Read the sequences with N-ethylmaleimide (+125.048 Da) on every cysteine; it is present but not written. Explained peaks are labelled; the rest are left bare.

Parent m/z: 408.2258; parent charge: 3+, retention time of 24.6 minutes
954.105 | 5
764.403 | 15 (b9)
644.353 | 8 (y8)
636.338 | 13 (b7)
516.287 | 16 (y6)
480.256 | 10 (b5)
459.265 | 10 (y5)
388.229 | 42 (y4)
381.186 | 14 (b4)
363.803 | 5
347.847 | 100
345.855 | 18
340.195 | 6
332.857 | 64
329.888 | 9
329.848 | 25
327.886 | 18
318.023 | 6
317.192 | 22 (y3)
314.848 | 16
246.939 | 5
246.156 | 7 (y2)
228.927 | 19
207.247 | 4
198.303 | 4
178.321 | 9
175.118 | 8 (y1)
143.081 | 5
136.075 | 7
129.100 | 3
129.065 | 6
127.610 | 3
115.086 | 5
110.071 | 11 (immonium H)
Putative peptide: SGVHVVGAGAAAAR
Certainty: confident, 99%
Chemical formula: C51H87N19O16
Monoisotopic mass: 1221.6578 Da
Precursor mass error: -1.8 ppm
Matched intensity: 34%
Bond coverage: 10 of 13
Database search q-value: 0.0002
From protein: Pre-mRNA-processing protein 45 (FGENESH: predicted gene_11.18, A0A0K3CR27)
Protein positions: 339-352
Precursor neutral mass: 1221.656 Da
Order not shown by the fragments: S1-H4

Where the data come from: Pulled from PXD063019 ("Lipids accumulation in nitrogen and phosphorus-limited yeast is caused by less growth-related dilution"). Organisms in this study: Yarrowia lipolytica and Rhodotorula toruloides. Sample details: strain: IFO0880; material: cells; method: label-free data-dependent acquisition, Orbitrap Fusion Lumos. Proteolytic enzyme: trypsin. Fragment ions were generated by HCD.